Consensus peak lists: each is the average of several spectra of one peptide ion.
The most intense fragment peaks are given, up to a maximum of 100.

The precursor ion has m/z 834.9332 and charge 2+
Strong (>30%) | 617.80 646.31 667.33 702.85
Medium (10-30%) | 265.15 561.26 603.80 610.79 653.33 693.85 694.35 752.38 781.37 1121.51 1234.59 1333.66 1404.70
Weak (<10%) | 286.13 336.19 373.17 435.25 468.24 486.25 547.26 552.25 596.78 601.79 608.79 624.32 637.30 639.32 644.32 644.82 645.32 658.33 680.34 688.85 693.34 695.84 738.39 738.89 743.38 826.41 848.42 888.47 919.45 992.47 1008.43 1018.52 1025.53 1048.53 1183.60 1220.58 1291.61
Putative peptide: IGDSLSAHPNELVAVF (99%)
Mods: none
From protein: Sucrose synthase 2 (SUS1, P49036)
Species: Zea mays
Residues the ladder does not order: I1-D3, S6-A7, P9-N10
Peaks accounted for:
* 265.15 = y2
* 336.19 = y3
* 435.25 = y4
* 888.47 = y8
* 1025.53 = y9
* 1183.60 = y11
* 286.13 = b3
* 373.17 = b4
* 486.25 = b5
* 644.32 = b7
* 781.37 = b8
* 992.47 = b10
* 1121.51 = b11
* 561.26 = b11(2+)
* 1234.59 = b12
* 617.80 = b12(2+)
* 1333.66 = b13
* 667.33 = b13(2+)
* 1404.70 = b14
* 702.85 = b14(2+)
* 752.38 = b15(2+)
* 468.24 = b5-H2O
* 552.25 = b11-H2O(2+)
* 608.79 = b12-H2O(2+)
* 658.33 = b13-H2O(2+)
* 693.85 = b14-H2O(2+)
* 743.38 = b15-H2O(2+)
* 826.41 = precursor-NH3(2+)
* 624.32 = internal PNELVA
* 694.35 = b14-H2O(2+)+i

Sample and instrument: Sample from Zea mays. How were the ions fragmented? By CID.